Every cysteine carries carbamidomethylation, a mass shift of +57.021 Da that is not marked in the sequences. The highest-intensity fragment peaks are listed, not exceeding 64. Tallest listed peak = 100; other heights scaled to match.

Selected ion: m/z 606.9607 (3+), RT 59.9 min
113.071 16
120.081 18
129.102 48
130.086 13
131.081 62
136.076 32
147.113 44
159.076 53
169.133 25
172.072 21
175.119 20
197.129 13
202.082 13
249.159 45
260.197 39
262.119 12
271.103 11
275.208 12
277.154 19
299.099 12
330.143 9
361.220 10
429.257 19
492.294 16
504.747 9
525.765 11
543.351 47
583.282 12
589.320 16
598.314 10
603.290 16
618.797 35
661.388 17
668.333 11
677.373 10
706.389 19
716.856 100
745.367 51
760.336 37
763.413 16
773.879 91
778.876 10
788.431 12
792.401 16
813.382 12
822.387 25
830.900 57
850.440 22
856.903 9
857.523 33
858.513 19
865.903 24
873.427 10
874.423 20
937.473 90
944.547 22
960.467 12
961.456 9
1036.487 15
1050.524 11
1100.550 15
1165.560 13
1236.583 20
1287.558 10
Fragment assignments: [(147.11, "y1"), (260.20, "y2"), (788.43, "y6"), (1050.52, "y8"), (525.77, "y8^2+"), (1165.56, "y9"), (1236.58, "y10"), (618.80, "y10^2+"), (668.33, "y11^2+"), (716.86, "y12^2+"), (745.37, "y13^2+"), (773.88, "y14^2+"), (830.90, "y15^2+"), (874.42, "y16^2+"), (159.08, "b2"), (330.14, "b4"), (583.28, "b7"), (129.10, "y1-H2O"), (130.09, "y1-NH3"), (822.39, "y15-NH3^2+"), (865.90, "y16-NH3^2+"), (131.08, "a2"), (169.13, "int(PV-CO)"), (172.07, "int(NG)"), (197.13, "int(PV)"), (202.08, "int(SN)"), (120.08, "imm F")]
Best candidate: ASNGGPVADFDRNEELK (prob. 99%)
Modified residues: none; Formula: C76H119N23O29; Mass error: +3.2 ppm; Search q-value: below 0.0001; Measured neutral mass: 1817.860 Da; Stretches of unproven order: F10-D11, R12-E15
Looks chimeric with: IYSSGPGLYTR (2+), giving y1 175.12, b2 277.15, y6 706.39, y7 763.41, y8 850.44, y9 937.47

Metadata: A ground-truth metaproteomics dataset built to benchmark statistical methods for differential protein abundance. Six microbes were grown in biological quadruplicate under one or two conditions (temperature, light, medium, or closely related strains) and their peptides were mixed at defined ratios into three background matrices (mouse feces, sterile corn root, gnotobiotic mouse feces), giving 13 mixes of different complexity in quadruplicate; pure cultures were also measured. Digest: trypsin. Tandem mass spectra were obtained on Orbitrap Exploris 480 by means of HCD fragmentation.